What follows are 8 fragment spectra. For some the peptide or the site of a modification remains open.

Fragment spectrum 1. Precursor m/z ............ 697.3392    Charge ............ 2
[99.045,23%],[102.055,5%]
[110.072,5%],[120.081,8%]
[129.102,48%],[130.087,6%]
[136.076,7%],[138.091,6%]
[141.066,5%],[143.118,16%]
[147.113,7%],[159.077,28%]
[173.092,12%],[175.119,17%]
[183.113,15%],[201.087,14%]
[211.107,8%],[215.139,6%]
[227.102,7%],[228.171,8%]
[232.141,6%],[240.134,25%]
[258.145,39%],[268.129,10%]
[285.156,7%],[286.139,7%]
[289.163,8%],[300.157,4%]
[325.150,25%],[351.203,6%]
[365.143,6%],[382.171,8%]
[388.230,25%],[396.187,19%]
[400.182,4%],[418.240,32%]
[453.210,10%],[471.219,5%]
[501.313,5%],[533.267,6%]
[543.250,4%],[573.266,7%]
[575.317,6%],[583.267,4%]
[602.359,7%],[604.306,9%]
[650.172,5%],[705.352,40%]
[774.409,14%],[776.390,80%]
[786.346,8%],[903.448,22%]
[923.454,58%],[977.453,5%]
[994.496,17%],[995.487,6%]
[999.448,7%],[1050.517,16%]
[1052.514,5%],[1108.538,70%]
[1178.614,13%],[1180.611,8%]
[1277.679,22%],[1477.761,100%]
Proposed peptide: E(cam)VNAFATADGSVR
Certainty: 0.60
Close rivals: (cam)-EVNAFATADGSVR (0.10); none of these (0.30)
Identified fragments for the first candidate:
[99.045,23%] [?],[102.055,5%] [?]
[110.072,5%] [?],[120.081,8%] [imm(F)]
[129.102,48%] [?],[130.087,6%] [?]
[136.076,7%] [?],[138.091,6%] [?]
[141.066,5%] [?],[143.118,16%] [?]
[147.113,7%] [?],[159.077,28%] [a1+]
[173.092,12%] [internal AT],[175.119,17%] [y1+]
[183.113,15%] [?],[201.087,14%] [?]
[211.107,8%] [?],[215.139,6%] [?]
[227.102,7%] [?],[228.171,8%] [?]
[232.141,6%] [?],[240.134,25%] [?]
[258.145,39%] [a2+],[268.129,10%] [b2-H2O+]
[285.156,7%] [internal VNA],[286.139,7%] [b2+]
[289.163,8%] [?],[300.157,4%] [?]
[325.150,25%] [?],[351.203,6%] [?]
[365.143,6%] [?],[382.171,8%] [b3-H2O+]
[388.230,25%] [?],[396.187,19%] [?]
[400.182,4%] [b3+],[418.240,32%] [y4+]
[453.210,10%] [b4-H2O+],[471.219,5%] [b4+]
[501.313,5%] [?],[533.267,6%] [y5+]
[543.250,4%] [?],[573.266,7%] [?]
[575.317,6%] [?],[583.267,4%] [?]
[602.359,7%] [?],[604.306,9%] [y6+]
[650.172,5%] [?],[705.352,40%] [y7+]
[774.409,14%] [?],[776.390,80%] [y8+]
[786.346,8%] [?],[903.448,22%] [?]
[923.454,58%] [y9+],[977.453,5%] [?]
[994.496,17%] [y10+],[995.487,6%] [?]
[999.448,7%] [?],[1050.517,16%] [?]
[1052.514,5%] [?],[1108.538,70%] [y11+]
[1178.614,13%] [?],[1180.611,8%] [?]
[1277.679,22%] [?],[1477.761,100%] [?]

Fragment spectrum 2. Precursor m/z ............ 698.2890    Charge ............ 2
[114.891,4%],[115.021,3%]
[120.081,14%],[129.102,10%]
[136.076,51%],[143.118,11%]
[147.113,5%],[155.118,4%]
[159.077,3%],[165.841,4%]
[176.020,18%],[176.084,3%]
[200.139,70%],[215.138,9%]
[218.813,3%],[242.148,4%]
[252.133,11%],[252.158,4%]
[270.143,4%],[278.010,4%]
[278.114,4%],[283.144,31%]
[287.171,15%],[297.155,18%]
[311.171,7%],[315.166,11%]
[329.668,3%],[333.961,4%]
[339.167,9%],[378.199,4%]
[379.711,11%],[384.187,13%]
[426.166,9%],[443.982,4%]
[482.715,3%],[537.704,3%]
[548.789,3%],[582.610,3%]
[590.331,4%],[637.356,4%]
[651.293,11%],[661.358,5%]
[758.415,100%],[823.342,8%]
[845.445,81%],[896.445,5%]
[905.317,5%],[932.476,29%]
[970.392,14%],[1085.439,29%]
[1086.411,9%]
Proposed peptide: YFDFGDSE(cam)SGSK
Certainty: 0.70
Close rivals: none of these (0.30)
Identified fragments:
[114.891,4%] [?],[115.021,3%] [?]
[120.081,14%] [imm(F)],[129.102,10%] [y1-H2O+]
[136.076,51%] [imm(Y)],[143.118,11%] [?]
[147.113,5%] [y1+],[155.118,4%] [?]
[159.077,3%] [?],[165.841,4%] [?]
[176.020,18%] [?],[176.084,3%] [?]
[200.139,70%] [?],[215.138,9%] [?]
[218.813,3%] [?],[242.148,4%] [?]
[252.133,11%] [?],[252.158,4%] [?]
[270.143,4%] [?],[278.010,4%] [?]
[278.114,4%] [?],[283.144,31%] [a2+]
[287.171,15%] [?],[297.155,18%] [?]
[311.171,7%] [?],[315.166,11%] [?]
[329.668,3%] [?],[333.961,4%] [?]
[339.167,9%] [?],[378.199,4%] [y4+]
[379.711,11%] [?],[384.187,13%] [?]
[426.166,9%] [b3+],[443.982,4%] [?]
[482.715,3%] [?],[537.704,3%] [?]
[548.789,3%] [?],[582.610,3%] [?]
[590.331,4%] [?],[637.356,4%] [?]
[651.293,11%] [y6+],[661.358,5%] [?]
[758.415,100%] [?],[823.342,8%] [y8+]
[845.445,81%] [?],[896.445,5%] [?]
[905.317,5%] [?],[932.476,29%] [?]
[970.392,14%] [?],[1085.439,29%] [y10+]
[1086.411,9%] [?]

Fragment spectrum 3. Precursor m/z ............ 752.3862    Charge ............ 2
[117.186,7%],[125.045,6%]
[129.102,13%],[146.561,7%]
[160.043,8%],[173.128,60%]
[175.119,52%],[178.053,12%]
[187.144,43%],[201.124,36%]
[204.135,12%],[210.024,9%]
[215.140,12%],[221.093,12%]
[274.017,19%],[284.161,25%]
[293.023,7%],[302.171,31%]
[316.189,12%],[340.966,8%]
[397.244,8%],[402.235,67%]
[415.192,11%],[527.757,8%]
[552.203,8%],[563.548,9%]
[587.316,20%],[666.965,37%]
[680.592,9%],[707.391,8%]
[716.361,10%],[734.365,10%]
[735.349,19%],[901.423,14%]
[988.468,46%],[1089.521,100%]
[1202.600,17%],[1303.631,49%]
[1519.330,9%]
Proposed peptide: unknown

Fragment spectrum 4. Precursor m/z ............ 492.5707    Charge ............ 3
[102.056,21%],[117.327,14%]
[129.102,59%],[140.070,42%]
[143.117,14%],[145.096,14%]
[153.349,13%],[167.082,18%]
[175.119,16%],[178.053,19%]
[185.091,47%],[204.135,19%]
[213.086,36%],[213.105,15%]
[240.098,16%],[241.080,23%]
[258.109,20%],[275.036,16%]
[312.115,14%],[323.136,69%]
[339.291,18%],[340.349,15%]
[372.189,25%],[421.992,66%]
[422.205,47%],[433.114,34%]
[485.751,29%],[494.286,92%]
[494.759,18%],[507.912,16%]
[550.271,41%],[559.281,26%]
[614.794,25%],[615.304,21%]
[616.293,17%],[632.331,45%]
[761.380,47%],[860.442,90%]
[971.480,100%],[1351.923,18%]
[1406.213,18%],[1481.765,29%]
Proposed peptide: ETQEQVENE(cam)GKK
Certainty: 0.30
Close rivals: ETQEQVENEGK(cam)K (0.05); none of these (0.65)
Identified fragments for the first candidate:
[102.056,21%] [a1+],[117.327,14%] [?]
[129.102,59%] [y1-H2O+],[140.070,42%] [?]
[143.117,14%] [?],[145.096,14%] [?]
[153.349,13%] [?],[167.082,18%] [?]
[175.119,16%] [?],[178.053,19%] [?]
[185.091,47%] [?],[204.135,19%] [?]
[213.086,36%] [b2-H2O+],[213.105,15%] [?]
[240.098,16%] [?],[241.080,23%] [?]
[258.109,20%] [?],[275.036,16%] [?]
[312.115,14%] [?],[323.136,69%] [?]
[339.291,18%] [?],[340.349,15%] [?]
[372.189,25%] [y6-H2O++],[421.992,66%] [?]
[422.205,47%] [?],[433.114,34%] [?]
[485.751,29%] [y8-H2O++],[494.286,92%] [?]
[494.759,18%] [y8++],[507.912,16%] [?]
[550.271,41%] [y9-H2O++],[559.281,26%] [y9++]
[614.794,25%] [y10-NH3++],[615.304,21%] [y5-NH3+]
[616.293,17%] [?],[632.331,45%] [y5+]
[761.380,47%] [y6+],[860.442,90%] [y7+]
[971.480,100%] [y8-NH3+],[1351.923,18%] [?]
[1406.213,18%] [?],[1481.765,29%] [?]

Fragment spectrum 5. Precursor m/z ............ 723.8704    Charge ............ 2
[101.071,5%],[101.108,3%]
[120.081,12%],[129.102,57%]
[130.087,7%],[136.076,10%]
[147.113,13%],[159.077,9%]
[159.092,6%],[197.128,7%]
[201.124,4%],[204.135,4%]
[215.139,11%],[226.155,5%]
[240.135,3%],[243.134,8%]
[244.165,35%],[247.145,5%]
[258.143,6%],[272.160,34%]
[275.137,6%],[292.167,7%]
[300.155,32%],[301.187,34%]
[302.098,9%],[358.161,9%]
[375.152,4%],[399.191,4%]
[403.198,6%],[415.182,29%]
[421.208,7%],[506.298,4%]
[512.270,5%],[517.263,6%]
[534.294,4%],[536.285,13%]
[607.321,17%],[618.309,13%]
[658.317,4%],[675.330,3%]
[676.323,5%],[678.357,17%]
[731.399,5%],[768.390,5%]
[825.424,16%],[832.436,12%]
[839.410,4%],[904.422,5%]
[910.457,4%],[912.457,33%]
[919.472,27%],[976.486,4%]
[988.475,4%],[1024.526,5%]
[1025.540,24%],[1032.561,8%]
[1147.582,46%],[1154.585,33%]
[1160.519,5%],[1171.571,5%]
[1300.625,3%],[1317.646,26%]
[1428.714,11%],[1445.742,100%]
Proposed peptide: KYELSFAAGGFQK at M+1
Certainty: 0.90
Modified residues: none; Elemental formula: C68H100N16O19; Monoisotopic mass: 1444.7351 Da; Explained intensity: 52%; Backbone bonds with an ion: 10 of 12
Identified fragments:
[101.071,5%] [imm(Q)],[101.108,3%] [a1+]
[120.081,12%] [imm(F)],[129.102,57%] [y1-H2O+]
[130.087,7%] [y1-NH3+],[136.076,10%] [imm(Y)]
[147.113,13%] [y1+],[159.077,9%] [?]
[159.092,6%] [?],[197.128,7%] [?]
[201.124,4%] [?],[204.135,4%] [?]
[215.139,11%] [?],[226.155,5%] [?]
[240.135,3%] [?],[243.134,8%] [?]
[244.165,35%] [?],[247.145,5%] [?]
[258.143,6%] [y2-NH3+],[272.160,34%] [?]
[275.137,6%] [b2-NH3+],[292.167,7%] [b2+]
[300.155,32%] [?],[301.187,34%] [?]
[302.098,9%] [?],[358.161,9%] [?]
[375.152,4%] [?],[399.191,4%] [?]
[403.198,6%] [b3-H2O+],[415.182,29%] [?]
[421.208,7%] [b3+],[506.298,4%] [a4+]
[512.270,5%] [?],[517.263,6%] [b4-NH3+]
[534.294,4%] [b4+],[536.285,13%] [y5+]
[607.321,17%] [y6+],[618.309,13%] [?]
[658.317,4%] [?],[675.330,3%] [?]
[676.323,5%] [?],[678.357,17%] [y7+]
[731.399,5%] [?],[768.390,5%] [b6+]
[825.424,16%] [y8+],[832.436,12%] [?]
[839.410,4%] [?],[904.422,5%] [?]
[910.457,4%] [b8+],[912.457,33%] [y9+]
[919.472,27%] [?],[976.486,4%] [?]
[988.475,4%] [?],[1024.526,5%] [?]
[1025.540,24%] [y10+],[1032.561,8%] [?]
[1147.582,46%] [?],[1154.585,33%] [y11+]
[1160.519,5%] [?],[1171.571,5%] [b11+]
[1300.625,3%] [y12-NH3+],[1317.646,26%] [y12+]
[1428.714,11%] [?],[1445.742,100%] [precursor+]

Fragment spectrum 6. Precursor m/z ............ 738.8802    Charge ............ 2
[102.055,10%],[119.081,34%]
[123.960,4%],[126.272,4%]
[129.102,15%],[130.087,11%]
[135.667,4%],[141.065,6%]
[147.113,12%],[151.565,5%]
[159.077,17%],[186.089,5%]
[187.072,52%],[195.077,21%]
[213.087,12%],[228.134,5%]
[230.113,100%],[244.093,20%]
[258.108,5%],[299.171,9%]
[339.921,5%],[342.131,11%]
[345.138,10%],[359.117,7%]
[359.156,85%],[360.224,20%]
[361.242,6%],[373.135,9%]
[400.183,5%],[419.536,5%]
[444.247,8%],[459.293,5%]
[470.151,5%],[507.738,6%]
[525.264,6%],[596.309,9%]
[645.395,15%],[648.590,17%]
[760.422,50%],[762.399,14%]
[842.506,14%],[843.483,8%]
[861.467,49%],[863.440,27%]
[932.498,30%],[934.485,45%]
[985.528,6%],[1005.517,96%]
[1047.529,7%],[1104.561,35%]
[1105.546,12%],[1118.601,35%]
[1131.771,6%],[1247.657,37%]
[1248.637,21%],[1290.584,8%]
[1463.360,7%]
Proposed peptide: TQEIAATS(fo)STVNVK
Certainty: 0.35
Close rivals: TQEIAATSS(fo)TVNVK (0.35); TQEIAATSST(fo)VNVK (0.20)
Species: Flavobacterium johnsoniae
Identified fragments for the first candidate:
[102.055,10%] [imm(E)],[119.081,34%] [?]
[123.960,4%] [?],[126.272,4%] [?]
[129.102,15%] [y1-H2O+],[130.087,11%] [y1-NH3+]
[135.667,4%] [?],[141.065,6%] [?]
[147.113,12%] [y1+],[151.565,5%] [?]
[159.077,17%] [?],[186.089,5%] [?]
[187.072,52%] [?],[195.077,21%] [?]
[213.087,12%] [b2-NH3+],[228.134,5%] [?]
[230.113,100%] [b2+],[244.093,20%] [?]
[258.108,5%] [internal QE],[299.171,9%] [?]
[339.921,5%] [?],[342.131,11%] [b3-NH3+]
[345.138,10%] [?],[359.117,7%] [?]
[359.156,85%] [b3+],[360.224,20%] [y3+]
[361.242,6%] [?],[373.135,9%] [?]
[400.183,5%] [?],[419.536,5%] [?]
[444.247,8%] [?],[459.293,5%] [y4+]
[470.151,5%] [?],[507.738,6%] [?]
[525.264,6%] [b5-H2O+],[596.309,9%] [b6-H2O+]
[645.395,15%] [?],[648.590,17%] [?]
[760.422,50%] [?],[762.399,14%] [y7+]
[842.506,14%] [?],[843.483,8%] [?]
[861.467,49%] [?],[863.440,27%] [y8+]
[932.498,30%] [?],[934.485,45%] [y9+]
[985.528,6%] [?],[1005.517,96%] [y10+]
[1047.529,7%] [?],[1104.561,35%] [?]
[1105.546,12%] [?],[1118.601,35%] [y11+]
[1131.771,6%] [?],[1247.657,37%] [y12+]
[1248.637,21%] [?],[1290.584,8%] [?]
[1463.360,7%] [?]

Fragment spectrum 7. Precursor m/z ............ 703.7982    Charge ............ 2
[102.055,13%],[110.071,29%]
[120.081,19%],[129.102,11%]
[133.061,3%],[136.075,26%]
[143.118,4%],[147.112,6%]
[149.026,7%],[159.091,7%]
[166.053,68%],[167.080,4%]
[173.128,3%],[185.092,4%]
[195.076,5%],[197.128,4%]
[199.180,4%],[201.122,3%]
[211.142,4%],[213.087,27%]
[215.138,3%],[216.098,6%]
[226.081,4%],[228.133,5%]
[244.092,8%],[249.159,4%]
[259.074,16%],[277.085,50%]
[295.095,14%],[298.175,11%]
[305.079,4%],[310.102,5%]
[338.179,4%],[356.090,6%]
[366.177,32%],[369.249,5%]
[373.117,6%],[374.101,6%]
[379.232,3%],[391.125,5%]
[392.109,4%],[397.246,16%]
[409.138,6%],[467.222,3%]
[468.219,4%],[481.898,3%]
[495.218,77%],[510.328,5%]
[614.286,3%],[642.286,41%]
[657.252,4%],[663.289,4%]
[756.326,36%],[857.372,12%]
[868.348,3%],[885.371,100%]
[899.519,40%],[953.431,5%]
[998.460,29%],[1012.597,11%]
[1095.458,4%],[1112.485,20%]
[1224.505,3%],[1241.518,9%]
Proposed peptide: (fo)-SLHEFNELNEM(ox)
Certainty: 0.85
Close rivals: none of these (0.15)
Modified residues: formylation on the N-terminus and oxidation on M11; Elemental formula: C59H87N15O23S; Monoisotopic mass: 1405.5820 Da; Explained intensity: 64%; Backbone bonds with an ion: 8 of 10; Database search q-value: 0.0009
Identified fragments:
[102.055,13%] [imm(E)],[110.071,29%] [imm(H)]
[120.081,19%] [imm(F)],[129.102,11%] [?]
[133.061,3%] [?],[136.075,26%] [?]
[143.118,4%] [?],[147.112,6%] [?]
[149.026,7%] [?],[159.091,7%] [?]
[166.053,68%] [y1+],[167.080,4%] [?]
[173.128,3%] [?],[185.092,4%] [?]
[195.076,5%] [?],[197.128,4%] [?]
[199.180,4%] [?],[201.122,3%] [a2+]
[211.142,4%] [?],[213.087,27%] [?]
[215.138,3%] [?],[216.098,6%] [internal NE-CO]
[226.081,4%] [internal NE-H2O],[228.133,5%] [internal LN]
[244.092,8%] [internal NE],[249.159,4%] [?]
[259.074,16%] [?],[277.085,50%] [y2-H2O+]
[295.095,14%] [y2+],[298.175,11%] [?]
[305.079,4%] [?],[310.102,5%] [?]
[338.179,4%] [a3+],[356.090,6%] [?]
[366.177,32%] [b3+],[369.249,5%] [?]
[373.117,6%] [?],[374.101,6%] [?]
[379.232,3%] [?],[391.125,5%] [y3-H2O+]
[392.109,4%] [y3-NH3+],[397.246,16%] [?]
[409.138,6%] [y3+],[467.222,3%] [a4+]
[468.219,4%] [?],[481.898,3%] [?]
[495.218,77%] [b4+],[510.328,5%] [?]
[614.286,3%] [?],[642.286,41%] [b5+]
[657.252,4%] [?],[663.289,4%] [?]
[756.326,36%] [b6+],[857.372,12%] [a7+]
[868.348,3%] [b7-NH3+],[885.371,100%] [b7+]
[899.519,40%] [?],[953.431,5%] [?]
[998.460,29%] [b8+],[1012.597,11%] [?]
[1095.458,4%] [?],[1112.485,20%] [?]
[1224.505,3%] [b10-NH3+],[1241.518,9%] [?]

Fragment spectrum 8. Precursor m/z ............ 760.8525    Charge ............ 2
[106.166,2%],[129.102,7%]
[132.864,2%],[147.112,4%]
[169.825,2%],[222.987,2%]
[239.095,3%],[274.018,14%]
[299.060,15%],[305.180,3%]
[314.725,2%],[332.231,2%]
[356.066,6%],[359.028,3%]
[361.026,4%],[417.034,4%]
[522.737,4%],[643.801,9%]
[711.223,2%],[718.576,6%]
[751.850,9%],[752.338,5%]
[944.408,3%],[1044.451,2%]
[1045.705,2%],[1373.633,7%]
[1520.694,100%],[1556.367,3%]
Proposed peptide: FSIEGHTD(cam)NTGSAK
Certainty: 0.20
Close rivals: FSIEGH(cam)TDNTGSAK (0.20); none of these (0.60)
Identified fragments for the first candidate:
[106.166,2%] [?],[129.102,7%] [y1-H2O+]
[132.864,2%] [?],[147.112,4%] [y1+]
[169.825,2%] [?],[222.987,2%] [?]
[239.095,3%] [?],[274.018,14%] [?]
[299.060,15%] [?],[305.180,3%] [y3+]
[314.725,2%] [?],[332.231,2%] [?]
[356.066,6%] [?],[359.028,3%] [?]
[361.026,4%] [?],[417.034,4%] [?]
[522.737,4%] [y10++],[643.801,9%] [y12++]
[711.223,2%] [?],[718.576,6%] [?]
[751.850,9%] [precursor-H2O++],[752.338,5%] [precursor-NH3++]
[944.408,3%] [b8+],[1044.451,2%] [?]
[1045.705,2%] [?],[1373.633,7%] [y13+]
[1520.694,100%] [precursor+],[1556.367,3%] [?]

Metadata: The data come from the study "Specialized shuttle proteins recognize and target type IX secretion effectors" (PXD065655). The sample was sourced from Flavobacterium johnsoniae. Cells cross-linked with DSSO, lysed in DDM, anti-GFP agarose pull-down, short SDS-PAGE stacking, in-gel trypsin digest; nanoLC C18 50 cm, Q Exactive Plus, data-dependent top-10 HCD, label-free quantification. Digestion protease: trypsin. The instrument in this experiment was Q Exactive Plus. Fragments with a clear isotope pattern were recalculated as singly charged ions.